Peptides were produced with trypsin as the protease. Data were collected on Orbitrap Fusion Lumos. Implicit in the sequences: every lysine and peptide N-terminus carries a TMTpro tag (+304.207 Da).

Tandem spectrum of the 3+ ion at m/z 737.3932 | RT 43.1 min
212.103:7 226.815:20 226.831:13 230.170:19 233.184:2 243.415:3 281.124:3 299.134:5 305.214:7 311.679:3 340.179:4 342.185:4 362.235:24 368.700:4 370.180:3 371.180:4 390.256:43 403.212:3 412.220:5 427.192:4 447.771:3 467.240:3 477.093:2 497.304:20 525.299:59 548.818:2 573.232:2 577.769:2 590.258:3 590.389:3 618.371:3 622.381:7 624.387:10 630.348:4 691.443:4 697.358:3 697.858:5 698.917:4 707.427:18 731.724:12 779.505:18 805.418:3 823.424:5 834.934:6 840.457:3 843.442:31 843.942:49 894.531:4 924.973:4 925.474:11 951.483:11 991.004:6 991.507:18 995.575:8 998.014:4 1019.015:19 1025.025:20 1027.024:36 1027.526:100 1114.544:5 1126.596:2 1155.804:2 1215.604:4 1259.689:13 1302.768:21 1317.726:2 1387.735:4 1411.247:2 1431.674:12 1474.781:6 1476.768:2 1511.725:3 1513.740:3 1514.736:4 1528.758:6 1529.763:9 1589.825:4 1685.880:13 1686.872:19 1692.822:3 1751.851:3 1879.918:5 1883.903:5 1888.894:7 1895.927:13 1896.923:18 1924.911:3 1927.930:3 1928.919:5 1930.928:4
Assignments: 779.51 = y4; 390.26 = y4(2+); 894.53 = y5; 447.77 = y5(2+); 995.58 = y6; 548.82 = y7(2+); 1259.69 = y8; 630.35 = y8(2+); 1474.78 = y10; 1685.88 = y12; 843.44 = y12(2+); 924.97 = y13(2+); 362.24 = b1; 525.30 = b2; 823.42 = b5; 951.48 = b6; 1114.54 = b7; 1215.60 = b8; 1431.67 = b10; 590.39 = y2-17; 691.44 = y3-17; 834.93 = y12-17(2+); 805.42 = b5-18; 497.30 = a2; 731.72 = parent-17(3+); 281.12 = internal-PNS-18; 299.13 = internal-PNS; 427.19 = internal-PNSQ; 590.26 = internal-PNSQY; 305.21 = whole tag; 843.94 = y12(2+) iso1; 1686.87 = y12 iso1
Peptide call: GYPNSQYTTDATKR
Est. probability: 0.99
Alternatives: none
PTMs: only the fixed ones | Chemical formula: C84[13C]14H154N22[15N]4O31 | Precursor mass error: -2.1 ppm | Neutral mass: 2209.158 Da